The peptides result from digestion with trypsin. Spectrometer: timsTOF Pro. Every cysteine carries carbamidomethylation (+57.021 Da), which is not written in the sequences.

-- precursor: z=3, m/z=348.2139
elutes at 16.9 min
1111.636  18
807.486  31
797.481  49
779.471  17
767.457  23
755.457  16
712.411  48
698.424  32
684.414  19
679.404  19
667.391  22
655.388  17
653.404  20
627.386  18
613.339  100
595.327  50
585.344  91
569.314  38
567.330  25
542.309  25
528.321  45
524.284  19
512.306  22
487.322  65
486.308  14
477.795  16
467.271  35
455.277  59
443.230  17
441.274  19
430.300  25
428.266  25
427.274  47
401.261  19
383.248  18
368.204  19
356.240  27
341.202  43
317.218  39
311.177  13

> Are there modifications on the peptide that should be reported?
Negative.

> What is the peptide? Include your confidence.
AVRGATGLGLK
Assignment confidence: confident
Also possible: none

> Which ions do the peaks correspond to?
317.218  y3
430.300  y4
487.322  y5
486.308  y10 2+
455.277  b5
613.339  b7
698.424  y8-H2O
477.795  y10-NH3 2+
595.327  b7-H2O
427.274  a5
585.344  a7

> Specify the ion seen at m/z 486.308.
The identity of the m/z 486.308 peak is y10 2+: the last 10 residues (VRGATGLGLK), charge 2+.

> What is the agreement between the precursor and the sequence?
By calculation the m/z is 348.2171, which means an error of -9.2 ppm.

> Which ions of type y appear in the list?
y3, y4, y5 and y10.

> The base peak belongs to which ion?
You are looking at b7 at m/z 613.339, which corresponds to the first 7 residues (AVRGATG), charge 1+.